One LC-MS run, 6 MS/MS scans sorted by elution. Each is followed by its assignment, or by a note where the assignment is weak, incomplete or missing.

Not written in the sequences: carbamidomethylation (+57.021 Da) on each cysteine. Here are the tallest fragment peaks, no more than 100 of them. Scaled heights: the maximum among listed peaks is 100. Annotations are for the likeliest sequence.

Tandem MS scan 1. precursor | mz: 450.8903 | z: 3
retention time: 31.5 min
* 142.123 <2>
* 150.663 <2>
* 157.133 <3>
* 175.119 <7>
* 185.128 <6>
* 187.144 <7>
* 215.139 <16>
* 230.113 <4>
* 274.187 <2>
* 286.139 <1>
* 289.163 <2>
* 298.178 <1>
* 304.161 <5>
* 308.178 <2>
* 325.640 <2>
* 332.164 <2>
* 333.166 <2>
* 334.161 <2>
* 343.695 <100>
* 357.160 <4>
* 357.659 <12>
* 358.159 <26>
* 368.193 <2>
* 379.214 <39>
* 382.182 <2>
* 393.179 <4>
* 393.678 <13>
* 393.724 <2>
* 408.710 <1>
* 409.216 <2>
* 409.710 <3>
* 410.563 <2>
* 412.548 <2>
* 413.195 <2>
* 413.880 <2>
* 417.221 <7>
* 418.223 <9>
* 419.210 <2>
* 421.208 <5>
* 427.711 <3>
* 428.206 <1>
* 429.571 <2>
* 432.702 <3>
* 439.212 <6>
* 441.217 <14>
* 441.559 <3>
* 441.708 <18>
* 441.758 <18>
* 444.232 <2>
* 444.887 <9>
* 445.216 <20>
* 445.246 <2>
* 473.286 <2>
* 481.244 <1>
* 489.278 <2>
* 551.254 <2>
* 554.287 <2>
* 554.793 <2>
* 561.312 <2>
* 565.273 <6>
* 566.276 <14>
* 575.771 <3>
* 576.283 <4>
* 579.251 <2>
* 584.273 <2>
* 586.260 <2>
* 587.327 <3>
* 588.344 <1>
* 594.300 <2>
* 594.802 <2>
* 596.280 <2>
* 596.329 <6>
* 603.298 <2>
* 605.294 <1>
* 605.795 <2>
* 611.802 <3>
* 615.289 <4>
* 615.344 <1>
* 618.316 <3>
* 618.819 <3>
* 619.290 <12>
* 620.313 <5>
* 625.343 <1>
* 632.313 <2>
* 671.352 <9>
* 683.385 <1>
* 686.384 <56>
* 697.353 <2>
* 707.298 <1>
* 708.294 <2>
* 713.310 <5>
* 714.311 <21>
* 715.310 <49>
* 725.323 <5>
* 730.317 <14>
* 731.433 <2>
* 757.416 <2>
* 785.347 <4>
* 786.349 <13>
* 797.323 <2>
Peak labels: nothing assigned
Sequence: unidentified
Observed mass: 1349.649 Da

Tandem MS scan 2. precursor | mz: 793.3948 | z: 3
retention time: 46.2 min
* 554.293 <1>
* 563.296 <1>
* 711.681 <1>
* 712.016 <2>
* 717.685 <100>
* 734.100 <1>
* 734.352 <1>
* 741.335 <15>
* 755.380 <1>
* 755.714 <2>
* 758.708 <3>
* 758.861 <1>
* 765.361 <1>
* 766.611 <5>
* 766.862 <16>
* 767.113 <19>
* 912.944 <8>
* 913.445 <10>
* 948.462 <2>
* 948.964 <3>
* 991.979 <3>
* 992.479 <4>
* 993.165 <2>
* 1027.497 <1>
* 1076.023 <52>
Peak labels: y15^2+ at 912.944 | y16^2+ +A at 948.462 | y17^2+ +S at 991.979 | y18^2+ +A at 1027.497 | y19^2+ +P at 1076.023 | y19^3+ at 717.685 | y20^3+ +L at 755.380 | b6 at 554.293 | y20^3+ isotope at 755.714 | y15^2+ isotope at 913.445 | y16^2+ isotope at 948.964 | y17^2+ isotope at 992.479
Sequence: NLPASAPLFTLM(+15.99)HHQDSQAQR 0.90
Backbone bonds with an ion: 6 of 20
Observed mass: 2377.163 Da

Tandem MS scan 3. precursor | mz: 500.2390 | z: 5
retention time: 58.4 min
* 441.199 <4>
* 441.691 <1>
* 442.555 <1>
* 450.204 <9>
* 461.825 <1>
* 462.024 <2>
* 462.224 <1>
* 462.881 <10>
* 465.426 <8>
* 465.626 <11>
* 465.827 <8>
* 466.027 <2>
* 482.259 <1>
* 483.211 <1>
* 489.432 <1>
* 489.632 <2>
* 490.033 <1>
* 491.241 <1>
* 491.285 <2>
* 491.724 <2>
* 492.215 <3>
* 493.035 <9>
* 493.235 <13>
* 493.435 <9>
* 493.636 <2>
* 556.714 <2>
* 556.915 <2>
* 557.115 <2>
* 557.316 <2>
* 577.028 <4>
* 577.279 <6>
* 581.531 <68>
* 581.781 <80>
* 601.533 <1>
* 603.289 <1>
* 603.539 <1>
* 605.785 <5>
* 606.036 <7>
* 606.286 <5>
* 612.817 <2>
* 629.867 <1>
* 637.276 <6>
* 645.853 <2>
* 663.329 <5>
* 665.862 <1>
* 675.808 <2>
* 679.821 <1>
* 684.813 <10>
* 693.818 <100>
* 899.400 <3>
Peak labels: nothing assigned
Sequence: no peptide assigned
Observed mass: 2496.159 Da

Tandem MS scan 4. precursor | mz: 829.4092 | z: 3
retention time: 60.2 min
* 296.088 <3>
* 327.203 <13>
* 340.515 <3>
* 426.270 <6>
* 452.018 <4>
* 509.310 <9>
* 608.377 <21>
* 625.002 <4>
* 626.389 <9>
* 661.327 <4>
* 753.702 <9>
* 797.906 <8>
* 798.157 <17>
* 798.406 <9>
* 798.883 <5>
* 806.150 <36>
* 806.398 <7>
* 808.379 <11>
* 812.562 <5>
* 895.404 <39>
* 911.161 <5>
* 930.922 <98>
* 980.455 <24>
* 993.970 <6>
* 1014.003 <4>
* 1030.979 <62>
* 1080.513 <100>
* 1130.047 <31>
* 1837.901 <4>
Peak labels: y15^2+ at 895.404 | y16^2+ +A at 930.922 | y17^2+ +V at 980.455 | y18^2+ +T at 1030.979 | y19^2+ +V at 1080.513 | y20^2+ +V at 1130.047 | y20^3+ at 753.702 | b3 +NLV at 327.203 | b4 +V at 426.270 | b6 +TV at 626.389 | b5-H2O at 509.310 | b6-H2O at 608.377
Sequence: NLVVTVAEPTFEATQQM(+15.99)MAHPR 0.45; alternatively NLVVTVAEPTFEATQQMM(+15.99)AHPR 0.40
Localization is not certain.
Observed mass: 2485.206 Da

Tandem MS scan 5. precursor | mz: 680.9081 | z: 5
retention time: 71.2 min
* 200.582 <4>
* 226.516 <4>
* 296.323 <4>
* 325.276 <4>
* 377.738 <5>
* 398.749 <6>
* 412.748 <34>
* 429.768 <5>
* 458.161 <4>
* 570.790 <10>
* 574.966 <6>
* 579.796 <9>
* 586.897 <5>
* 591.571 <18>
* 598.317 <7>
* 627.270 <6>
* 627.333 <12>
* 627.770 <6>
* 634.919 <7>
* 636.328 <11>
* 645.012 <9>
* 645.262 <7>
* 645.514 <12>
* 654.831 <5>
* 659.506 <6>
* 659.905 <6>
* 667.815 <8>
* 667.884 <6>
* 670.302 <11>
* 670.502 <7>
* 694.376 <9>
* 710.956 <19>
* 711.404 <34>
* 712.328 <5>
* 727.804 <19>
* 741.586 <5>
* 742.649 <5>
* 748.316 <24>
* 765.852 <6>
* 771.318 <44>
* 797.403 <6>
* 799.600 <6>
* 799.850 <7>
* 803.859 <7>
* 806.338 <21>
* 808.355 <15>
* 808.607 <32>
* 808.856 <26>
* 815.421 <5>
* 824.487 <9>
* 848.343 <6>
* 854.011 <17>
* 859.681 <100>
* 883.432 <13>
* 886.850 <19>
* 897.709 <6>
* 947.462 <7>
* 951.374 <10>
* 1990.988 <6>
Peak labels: y10^2+ at 627.270 | y12^2+ +SN at 727.804 | y13^2+ +S at 771.318 | y15^2+ +CA at 886.850 | y15^3+ at 591.571 | y16^2+ +E at 951.374 | y19^3+ +LDL at 748.316 | y21^3+ +SS at 806.338 | y22^3+ +C at 859.681 | b6 at 598.317 | b7 +L at 711.404 | b8 +I at 824.487 | b7-NH3 at 694.376 | y10^2+ isotope at 627.770
Sequence: AVLAENLICSSLDLECASSNDQTFTHSDM(+15.99)R 0.90
Backbone bonds with an ion: 10 of 29
Observed mass: 3399.504 Da

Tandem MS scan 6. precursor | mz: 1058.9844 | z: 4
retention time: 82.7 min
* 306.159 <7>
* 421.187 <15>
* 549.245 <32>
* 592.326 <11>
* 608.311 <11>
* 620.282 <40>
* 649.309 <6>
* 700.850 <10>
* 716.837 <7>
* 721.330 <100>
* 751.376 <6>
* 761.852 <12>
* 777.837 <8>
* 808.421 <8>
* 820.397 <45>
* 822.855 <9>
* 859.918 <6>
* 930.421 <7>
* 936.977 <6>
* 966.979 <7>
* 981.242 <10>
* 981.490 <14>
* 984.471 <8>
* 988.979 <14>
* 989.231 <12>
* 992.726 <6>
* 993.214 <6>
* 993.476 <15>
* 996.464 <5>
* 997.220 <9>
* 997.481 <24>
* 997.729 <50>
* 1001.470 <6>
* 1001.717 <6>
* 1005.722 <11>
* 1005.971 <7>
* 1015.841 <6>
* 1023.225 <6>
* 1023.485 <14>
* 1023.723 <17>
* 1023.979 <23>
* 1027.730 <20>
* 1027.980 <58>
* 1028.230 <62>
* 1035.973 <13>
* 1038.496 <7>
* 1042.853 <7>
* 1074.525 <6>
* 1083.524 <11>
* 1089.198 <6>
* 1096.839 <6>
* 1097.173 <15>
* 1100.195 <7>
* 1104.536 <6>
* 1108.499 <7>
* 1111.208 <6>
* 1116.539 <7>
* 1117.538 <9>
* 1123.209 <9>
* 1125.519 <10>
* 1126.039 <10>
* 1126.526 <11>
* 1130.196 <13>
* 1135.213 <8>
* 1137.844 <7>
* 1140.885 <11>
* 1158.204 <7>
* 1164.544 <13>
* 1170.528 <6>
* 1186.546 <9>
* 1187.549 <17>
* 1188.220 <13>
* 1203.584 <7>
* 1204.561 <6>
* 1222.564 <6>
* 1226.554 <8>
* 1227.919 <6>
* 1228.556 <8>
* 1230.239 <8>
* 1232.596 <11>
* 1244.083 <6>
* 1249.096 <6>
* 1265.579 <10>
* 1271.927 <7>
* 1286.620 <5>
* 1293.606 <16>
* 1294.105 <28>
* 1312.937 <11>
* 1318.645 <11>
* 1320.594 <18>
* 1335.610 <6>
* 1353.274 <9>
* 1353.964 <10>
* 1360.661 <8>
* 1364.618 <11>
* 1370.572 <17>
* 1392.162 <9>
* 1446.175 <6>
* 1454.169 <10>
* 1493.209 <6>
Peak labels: nothing assigned
Sequence: no reliable match
Observed mass: 4231.908 Da

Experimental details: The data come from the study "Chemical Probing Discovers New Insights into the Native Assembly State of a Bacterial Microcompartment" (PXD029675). Sample from Salmonella enterica subsp. enterica serovar Typhimurium str. LT2. Sample details: strain: LT2; treatment: DSSO cross-linker. Digestion protease: trypsin. Setup: Orbitrap Fusion Lumos, CID.